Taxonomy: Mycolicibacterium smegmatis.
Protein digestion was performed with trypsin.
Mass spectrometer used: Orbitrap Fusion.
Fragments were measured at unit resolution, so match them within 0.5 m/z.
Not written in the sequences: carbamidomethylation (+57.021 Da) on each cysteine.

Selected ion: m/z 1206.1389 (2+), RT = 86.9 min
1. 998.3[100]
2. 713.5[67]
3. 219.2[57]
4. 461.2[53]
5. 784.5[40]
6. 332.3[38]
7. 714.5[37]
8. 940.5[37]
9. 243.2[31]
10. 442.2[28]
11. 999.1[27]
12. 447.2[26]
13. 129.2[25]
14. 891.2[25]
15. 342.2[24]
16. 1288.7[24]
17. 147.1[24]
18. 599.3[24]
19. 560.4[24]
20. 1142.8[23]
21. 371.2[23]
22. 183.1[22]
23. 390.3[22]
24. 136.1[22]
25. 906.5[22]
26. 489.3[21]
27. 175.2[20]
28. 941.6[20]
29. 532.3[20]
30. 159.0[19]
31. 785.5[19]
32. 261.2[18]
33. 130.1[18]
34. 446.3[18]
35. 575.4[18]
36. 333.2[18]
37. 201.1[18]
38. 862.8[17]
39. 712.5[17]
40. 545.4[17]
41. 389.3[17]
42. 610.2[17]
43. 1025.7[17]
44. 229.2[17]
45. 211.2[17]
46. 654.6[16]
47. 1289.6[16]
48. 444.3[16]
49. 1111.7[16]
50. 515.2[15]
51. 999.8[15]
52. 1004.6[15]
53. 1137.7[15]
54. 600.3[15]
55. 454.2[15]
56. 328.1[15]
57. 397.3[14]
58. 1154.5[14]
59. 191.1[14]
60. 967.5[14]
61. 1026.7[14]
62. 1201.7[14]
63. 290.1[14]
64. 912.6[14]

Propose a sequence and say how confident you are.
AFIEVAGPDDELELKAPAGVEIK (confident)

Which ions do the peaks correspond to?
y1-H2O = 129.2, y1 = 147.1, a2 = 191.1, b2-H2O = 201.1, b2 = 219.2, y2-NH3 = 243.2, b3 = 332.3, y3-H2O = 371.2, y3 = 389.3, b4 = 461.2, a5 = 532.3, y5 = 545.4, b5 = 560.4, y6-NH3 = 599.3, y7 = 713.5, y7 iso1 = 714.5, y8 = 784.5, b8 = 785.5, y16 2+ = 862.8, y17 2+ = 891.2, y9 = 912.6, y10 = 1025.7, y10 iso1 = 1026.7, y11-NH3 = 1137.7

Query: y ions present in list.
y1, y3, y5, y7, y8, y9, y10, y16 and y17.

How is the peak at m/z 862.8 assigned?
The annotation at m/z 862.8 is y16 2+, which stands for the last 16 residues (PDDELELKAPAGVEIK), charge 2+.